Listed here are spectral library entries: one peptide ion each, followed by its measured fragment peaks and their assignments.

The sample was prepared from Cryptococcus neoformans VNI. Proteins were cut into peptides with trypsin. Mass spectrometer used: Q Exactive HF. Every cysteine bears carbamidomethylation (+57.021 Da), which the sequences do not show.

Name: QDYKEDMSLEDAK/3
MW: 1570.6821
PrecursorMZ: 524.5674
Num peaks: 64
56.0502 232
60.0451 217 immonium S
70.0658 224
72.0814 388
74.0607 109 y1++
84.0450 168 immonium E-H2O
84.0814 233 immonium K-NH3
86.0970 999 immonium L/I
88.0399 75 immonium D
101.0714 195 a1+
102.0554 142 immonium E
104.0533 537 immonium M
120.0810 60
129.1024 865 y1-H2O+
130.0865 97 y1-NH3+
136.0758 174 immonium Y
147.1129 334 y1+
159.0767 71
169.0971 60
173.1285 128
175.1189 76
187.1074 42
198.0872 61
200.1394 77 y2-H2O+
201.1234 146 y2-NH3+
213.0866 46
215.1029 74
215.1391 130 int. LE-CO
216.0975 42 a2+
218.1500 725 y2+
219.1162 108
227.0664 67 b2-NH3+
230.1135 44
230.1497 40
233.1314 45
243.1337 116 int. LE
244.0929 53 b2+
245.0764 47 int. ED
247.1109 58
248.1603 119
276.0645 43
286.1400 51
298.6790 66
333.1765 102 y3+
358.1602 45 int. LED
381.1578 47 b6-H2O++
382.7249 69
426.2105 69
444.2088 63 y4-H2O+
444.2802 53
462.2190 316 y4+
475.7446 62
492.7839 68
518.5642 193 precursor-H2O+++
575.3038 254 y5+
596.3509 112
611.3613 44
661.3246 57
662.3351 332 y6+
668.7698 45 b11-H2O++
669.2713 61 b11-H2O++ isotope
688.4030 69
689.4057 111
762.2947 131 b6-NH3+
Match confidence: high